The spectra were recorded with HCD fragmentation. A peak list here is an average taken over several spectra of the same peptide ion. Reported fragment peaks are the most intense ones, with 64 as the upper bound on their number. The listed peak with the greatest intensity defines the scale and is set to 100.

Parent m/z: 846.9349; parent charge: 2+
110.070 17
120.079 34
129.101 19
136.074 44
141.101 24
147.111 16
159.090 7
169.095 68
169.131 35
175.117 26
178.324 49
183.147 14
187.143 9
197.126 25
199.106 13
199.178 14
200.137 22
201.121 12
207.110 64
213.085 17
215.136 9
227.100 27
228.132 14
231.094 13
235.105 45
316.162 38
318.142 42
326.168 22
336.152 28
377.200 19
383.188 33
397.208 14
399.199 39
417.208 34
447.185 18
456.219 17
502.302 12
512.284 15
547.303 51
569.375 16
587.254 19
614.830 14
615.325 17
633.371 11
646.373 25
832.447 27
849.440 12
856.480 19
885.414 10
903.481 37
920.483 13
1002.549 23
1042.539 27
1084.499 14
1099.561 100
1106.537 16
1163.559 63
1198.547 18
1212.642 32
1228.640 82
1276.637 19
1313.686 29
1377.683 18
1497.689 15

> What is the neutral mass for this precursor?
1691.855 Da, the result of (m/z minus 1.00728) times 2.

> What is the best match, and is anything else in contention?
1. PAFTLGGEATDIVVM[Oxidation]R, 99%

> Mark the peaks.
{"1099.56": "y11-CH4SO", "169.10": "b2", "1163.56": "y11", "399.20": "b4-H2O", "316.16": "b3", "120.08": "immonium F", "417.21": "b4", "1212.64": "y12-CH4SO", "1313.69": "y13-CH4SO", "1042.54": "y10-CH4SO", "175.12": "y1", "141.10": "a2", "1276.64": "y12", "856.48": "y8-CH4SO", "1377.68": "y13", "1106.54": "y10", "569.38": "y5-CH4SO", "512.28": "b5-H2O", "228.13": "internal-LGG", "920.48": "y8", "849.44": "y7", "633.37": "y5"}

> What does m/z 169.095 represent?
The peak at m/z 169.095 is assigned to b2, which represents the first 2 residues (PA), charge 1+.

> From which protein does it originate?
Glutamate decarboxylase alpha (gadA, P69908), residues 407 to 422; number of other genes with the same peptide: 1.

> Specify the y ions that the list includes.
y1, y5, y7, y8, y10, y11, y12 and y13.

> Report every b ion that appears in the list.
b2, b3 and b4.